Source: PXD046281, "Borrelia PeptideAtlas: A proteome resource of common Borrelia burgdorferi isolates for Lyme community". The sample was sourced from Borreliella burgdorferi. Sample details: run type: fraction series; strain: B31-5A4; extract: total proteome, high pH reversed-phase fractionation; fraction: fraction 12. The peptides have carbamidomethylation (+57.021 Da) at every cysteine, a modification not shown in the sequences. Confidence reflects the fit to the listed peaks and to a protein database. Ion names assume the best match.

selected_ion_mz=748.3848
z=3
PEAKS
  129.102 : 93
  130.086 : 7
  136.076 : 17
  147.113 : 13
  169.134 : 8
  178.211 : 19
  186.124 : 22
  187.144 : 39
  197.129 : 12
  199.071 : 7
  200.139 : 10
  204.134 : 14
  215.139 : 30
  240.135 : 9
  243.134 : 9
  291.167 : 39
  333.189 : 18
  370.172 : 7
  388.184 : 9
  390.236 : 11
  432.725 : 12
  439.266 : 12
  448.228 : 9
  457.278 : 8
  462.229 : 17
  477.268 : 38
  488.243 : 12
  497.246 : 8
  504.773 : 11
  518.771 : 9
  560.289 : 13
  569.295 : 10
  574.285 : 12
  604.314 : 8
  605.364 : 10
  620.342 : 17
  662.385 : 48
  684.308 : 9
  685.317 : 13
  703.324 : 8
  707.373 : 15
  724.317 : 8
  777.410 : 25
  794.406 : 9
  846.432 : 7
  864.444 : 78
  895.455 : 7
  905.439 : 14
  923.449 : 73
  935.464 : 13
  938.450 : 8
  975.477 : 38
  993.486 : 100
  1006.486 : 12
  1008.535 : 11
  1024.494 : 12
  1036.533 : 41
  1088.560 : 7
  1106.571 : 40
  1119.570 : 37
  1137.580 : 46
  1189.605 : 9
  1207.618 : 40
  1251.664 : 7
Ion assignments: no ion series assigned
Possible identities: none found